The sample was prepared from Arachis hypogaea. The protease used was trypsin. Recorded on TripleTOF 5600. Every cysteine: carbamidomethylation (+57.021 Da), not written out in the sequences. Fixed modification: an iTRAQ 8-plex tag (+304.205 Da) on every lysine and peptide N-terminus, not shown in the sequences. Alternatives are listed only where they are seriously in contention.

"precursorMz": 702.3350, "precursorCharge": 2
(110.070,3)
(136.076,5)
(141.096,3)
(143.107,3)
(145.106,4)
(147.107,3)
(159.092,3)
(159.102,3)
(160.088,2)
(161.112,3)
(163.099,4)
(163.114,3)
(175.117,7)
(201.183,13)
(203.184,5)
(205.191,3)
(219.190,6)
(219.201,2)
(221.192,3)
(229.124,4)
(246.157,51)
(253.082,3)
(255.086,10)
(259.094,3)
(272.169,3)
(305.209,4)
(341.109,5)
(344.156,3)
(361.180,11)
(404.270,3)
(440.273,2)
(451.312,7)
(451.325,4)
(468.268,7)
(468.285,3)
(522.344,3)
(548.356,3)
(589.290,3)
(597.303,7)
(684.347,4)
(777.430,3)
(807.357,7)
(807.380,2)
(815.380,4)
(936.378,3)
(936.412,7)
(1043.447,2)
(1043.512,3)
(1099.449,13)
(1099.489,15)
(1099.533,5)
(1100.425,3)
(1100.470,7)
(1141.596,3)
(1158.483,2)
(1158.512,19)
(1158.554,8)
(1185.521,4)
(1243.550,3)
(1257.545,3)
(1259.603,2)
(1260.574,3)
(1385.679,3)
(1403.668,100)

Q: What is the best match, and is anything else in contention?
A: YESMLDDAR (0.99)

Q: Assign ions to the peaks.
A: 136.076 -> imm(Y); 175.117 -> y1; 229.124 -> y2-NH3; 246.157 -> y2; 305.209 -> intact tag; 344.156 -> y3-NH3; 361.180 -> y3; 440.273 -> a1; 468.268 -> b1; 589.290 -> y5; 597.303 -> b2; 684.347 -> b3; 807.357 -> y7; 815.380 -> b4; 936.412 -> y8; 1043.512 -> b6; 1158.512 -> b7; 1403.668 -> parent